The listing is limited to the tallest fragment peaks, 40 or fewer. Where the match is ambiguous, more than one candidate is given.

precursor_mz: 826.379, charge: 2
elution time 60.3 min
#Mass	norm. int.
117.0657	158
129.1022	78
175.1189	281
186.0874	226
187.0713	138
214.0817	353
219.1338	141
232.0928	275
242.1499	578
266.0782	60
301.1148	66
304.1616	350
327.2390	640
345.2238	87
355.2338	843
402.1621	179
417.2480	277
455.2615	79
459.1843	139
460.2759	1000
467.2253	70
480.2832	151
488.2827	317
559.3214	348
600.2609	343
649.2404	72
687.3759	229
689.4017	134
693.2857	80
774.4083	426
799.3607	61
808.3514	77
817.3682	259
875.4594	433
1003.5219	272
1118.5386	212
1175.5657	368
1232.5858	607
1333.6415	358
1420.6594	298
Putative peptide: [+57.0215]-SSSTGGDQTSQAALER - leaning
Peak identities:
| m/z | ion |
|---|---|
| 117.07 | a1 |
| 175.12 | y1 |
| 214.08 | b2-H2O |
| 232.09 | b2 |
| 301.11 | b3-H2O |
| 304.16 | y2 |
| 402.16 | b4-H2O |
| 417.25 | y3 |
| 459.18 | b5-H2O |
| 488.28 | y4 |
| 559.32 | y5 |
| 649.24 | b7 |
| 687.38 | y6 |
| 774.41 | y7 |
| 817.37 | p-H2O^2 |
| 875.46 | y8 |
| 1003.52 | y9 |
| 1118.54 | y10 |
| 1175.57 | y11 |
| 1232.59 | y12 |
| 1333.64 | y13 |
| 1420.66 | y14 |

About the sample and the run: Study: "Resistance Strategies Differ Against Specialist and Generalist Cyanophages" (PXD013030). Experimental condition: organism: Synechococcus; treatment: cyanophage infection. The digest was prepared with trypsin. Fragmentation by HCD; spectra measured on Q Exactive.